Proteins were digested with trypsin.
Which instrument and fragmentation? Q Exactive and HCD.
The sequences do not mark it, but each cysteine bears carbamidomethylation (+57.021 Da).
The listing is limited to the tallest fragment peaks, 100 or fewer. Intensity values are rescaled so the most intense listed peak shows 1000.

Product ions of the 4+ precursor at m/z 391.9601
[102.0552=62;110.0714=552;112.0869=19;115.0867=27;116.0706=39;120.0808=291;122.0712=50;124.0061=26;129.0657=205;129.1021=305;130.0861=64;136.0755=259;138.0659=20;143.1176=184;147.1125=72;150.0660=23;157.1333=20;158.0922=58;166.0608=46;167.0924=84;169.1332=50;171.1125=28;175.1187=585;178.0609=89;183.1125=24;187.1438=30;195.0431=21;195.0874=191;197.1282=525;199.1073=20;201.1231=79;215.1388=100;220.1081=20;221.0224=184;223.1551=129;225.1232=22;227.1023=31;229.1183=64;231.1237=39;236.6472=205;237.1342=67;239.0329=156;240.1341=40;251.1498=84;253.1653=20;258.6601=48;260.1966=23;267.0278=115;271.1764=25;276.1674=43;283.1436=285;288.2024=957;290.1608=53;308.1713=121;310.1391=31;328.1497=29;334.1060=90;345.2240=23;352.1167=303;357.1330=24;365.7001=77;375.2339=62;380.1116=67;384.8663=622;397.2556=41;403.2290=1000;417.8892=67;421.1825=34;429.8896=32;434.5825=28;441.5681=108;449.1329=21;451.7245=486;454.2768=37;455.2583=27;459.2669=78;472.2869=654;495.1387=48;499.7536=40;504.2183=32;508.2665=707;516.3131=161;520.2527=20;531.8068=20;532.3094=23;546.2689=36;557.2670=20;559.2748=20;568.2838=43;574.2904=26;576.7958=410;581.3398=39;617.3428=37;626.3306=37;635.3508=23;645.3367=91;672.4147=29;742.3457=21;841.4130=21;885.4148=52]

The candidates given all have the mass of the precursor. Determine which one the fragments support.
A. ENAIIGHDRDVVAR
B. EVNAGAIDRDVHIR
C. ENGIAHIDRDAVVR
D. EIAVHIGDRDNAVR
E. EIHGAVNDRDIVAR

Result: D, EIAVHIGDRDNAVR.

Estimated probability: 0.99
Marked peaks:
  102.0552 a1
  110.0714 immonium H
  112.0869 immonium R-NH3
  158.0922 y1-NH3
  175.1187 y1
  215.1388 a2
  225.1232 b2-H2O
  308.1713 AVH internal
  345.2240 y3
  365.7001 y6^2
  384.8663 y10^3
  417.8892 y11^3
  441.5681 y12^3
  451.7245 y8^2
  459.2669 y4
  499.7536 y9-NH3^2
  508.2665 y9^2
  557.2670 y5-NH3
  568.2838 y10-NH3^2
  574.2904 y5
  576.7958 y10^2
  626.3306 y11^2
  885.4148 y8-NH3